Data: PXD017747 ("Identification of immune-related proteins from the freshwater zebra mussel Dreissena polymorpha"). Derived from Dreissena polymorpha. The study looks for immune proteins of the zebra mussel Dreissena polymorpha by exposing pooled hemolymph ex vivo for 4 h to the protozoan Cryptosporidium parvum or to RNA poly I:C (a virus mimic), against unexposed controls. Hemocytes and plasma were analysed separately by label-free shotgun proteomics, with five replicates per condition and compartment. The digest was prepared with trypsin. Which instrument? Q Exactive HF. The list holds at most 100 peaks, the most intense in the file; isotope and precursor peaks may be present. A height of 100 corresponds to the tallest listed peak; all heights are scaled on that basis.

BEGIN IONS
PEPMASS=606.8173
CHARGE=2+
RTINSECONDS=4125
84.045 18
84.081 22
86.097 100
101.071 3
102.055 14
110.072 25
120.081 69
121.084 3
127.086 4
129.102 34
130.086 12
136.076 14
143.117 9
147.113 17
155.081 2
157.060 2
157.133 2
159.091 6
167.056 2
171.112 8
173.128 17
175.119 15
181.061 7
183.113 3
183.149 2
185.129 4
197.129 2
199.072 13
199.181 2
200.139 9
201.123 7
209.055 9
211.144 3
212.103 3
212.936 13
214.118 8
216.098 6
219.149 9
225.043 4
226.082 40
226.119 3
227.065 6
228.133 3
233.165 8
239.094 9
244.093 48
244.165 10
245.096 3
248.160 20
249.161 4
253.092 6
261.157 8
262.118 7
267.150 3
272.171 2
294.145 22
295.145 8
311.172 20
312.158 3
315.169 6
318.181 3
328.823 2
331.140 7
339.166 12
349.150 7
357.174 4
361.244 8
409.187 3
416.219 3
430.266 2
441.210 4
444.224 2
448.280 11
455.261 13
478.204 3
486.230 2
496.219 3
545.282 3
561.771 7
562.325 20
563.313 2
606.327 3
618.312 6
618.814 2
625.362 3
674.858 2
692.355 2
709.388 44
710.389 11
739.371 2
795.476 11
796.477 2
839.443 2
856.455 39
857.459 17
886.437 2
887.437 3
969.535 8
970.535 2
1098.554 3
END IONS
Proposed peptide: ENIFFNSLTK
ID confidence: 99%
Mods: none
Precursor error: +1.2 ppm
Intensity explained: 66%
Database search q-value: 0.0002
Protein match: Prenylcysteine lyase domain-containing protein (DPMN_011423, A0A9D4N3L3)
Organism: Dreissena polymorpha
Order not fixed by the main ion series: E1-N2
Interpreted peaks: [(86.097, "imm L/I"), (120.081, "imm F"), (244.093, "b2"), (709.388, "y6"), (226.082, "b2-H2O"), (856.455, "y7"), (129.102, "y1-H2O"), (84.081, "imm K-NH3"), (248.160, "y2"), (562.325, "y5"), (84.045, "imm E-H2O"), (857.459, "y7 M+1"), (173.128, "int SL-CO"), (147.113, "y1"), (102.055, "a1"), (339.166, "b3-H2O"), (130.086, "y1-NH3"), (710.389, "y6 M+1"), (448.280, "y4"), (200.139, "int NI-CO"), (361.244, "y3"), (969.535, "y8"), (295.145, "int FF"), (349.150, "int FNS"), (262.118, "int FN"), (201.123, "int SL"), (331.140, "int FNS-H2O"), (227.065, "b2-NH3"), (216.098, "a2"), (249.161, "y2 M+1"), (357.174, "b3"), (409.187, "int FFN"), (267.150, "int FF-CO"), (183.113, "int SL-H2O"), (228.133, "int NI"), (496.219, "int FFNS"), (121.084, "imm F M+1"), (245.096, "b2 M+1"), (970.535, "y8 M+1"), (486.230, "b4-H2O"), (692.355, "y6-NH3"), (430.266, "y4-H2O")]